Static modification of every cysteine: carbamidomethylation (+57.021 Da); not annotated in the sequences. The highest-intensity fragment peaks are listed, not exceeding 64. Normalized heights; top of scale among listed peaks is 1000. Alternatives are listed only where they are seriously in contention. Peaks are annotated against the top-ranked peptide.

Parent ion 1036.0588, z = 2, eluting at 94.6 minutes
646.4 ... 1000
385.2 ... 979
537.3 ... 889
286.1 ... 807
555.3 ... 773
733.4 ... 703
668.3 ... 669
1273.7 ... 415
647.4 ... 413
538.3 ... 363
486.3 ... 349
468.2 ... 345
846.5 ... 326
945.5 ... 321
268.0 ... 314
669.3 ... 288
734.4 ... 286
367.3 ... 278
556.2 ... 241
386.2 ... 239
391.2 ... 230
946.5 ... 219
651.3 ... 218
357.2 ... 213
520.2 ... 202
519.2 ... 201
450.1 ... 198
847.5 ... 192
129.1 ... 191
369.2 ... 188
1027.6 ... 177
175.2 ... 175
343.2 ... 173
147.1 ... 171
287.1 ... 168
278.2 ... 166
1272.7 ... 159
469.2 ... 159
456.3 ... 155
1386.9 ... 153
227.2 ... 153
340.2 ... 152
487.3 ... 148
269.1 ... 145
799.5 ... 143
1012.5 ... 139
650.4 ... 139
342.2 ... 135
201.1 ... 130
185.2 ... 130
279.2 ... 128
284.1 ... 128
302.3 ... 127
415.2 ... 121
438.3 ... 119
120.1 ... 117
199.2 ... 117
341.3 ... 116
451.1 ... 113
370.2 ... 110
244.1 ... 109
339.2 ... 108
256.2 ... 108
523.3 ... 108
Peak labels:
147.1,y1
278.2,y2
391.2,y3
646.4,y6
733.4,y7
846.5,y8
945.5,y9
1272.7,y13
286.1,b2
385.2,b3
486.3,b4
799.5,b7
129.1,y1-H2O
268.0,b2-H2O
468.2,b4-H2O
555.3,b5-H2O
668.3,b6-H2O
357.2,a3
386.2,b3 isotope
487.3,b4 isotope
647.4,y6 isotope
734.4,y7 isotope
847.5,y8 isotope
946.5,y9 isotope
Top hit: [+42.0106]-ENVTSIIGNGVVLSPSALMK [fairly confident, 85%]
Modified residues: acetylation on the N-terminus
Elemental formula: C90H155N23O30S
Monoisotopic mass: 2070.1031 Da
Precursor mass error: -0.0 ppm
Matched intensity: 56%
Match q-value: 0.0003
Precursor neutral mass: 2070.103 Da
Residues whose order the peaks leave open: E1-N2, S5-I7, G8-V11, P15-A17

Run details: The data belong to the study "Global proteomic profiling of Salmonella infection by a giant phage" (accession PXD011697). The sample material stems from Salmonella phage SPN3US. Enzymatic digestion was performed using trypsin. Instrument of acquisition: Orbitrap Fusion Lumos. The fragment scans are low resolution (about ±0.5 m/z).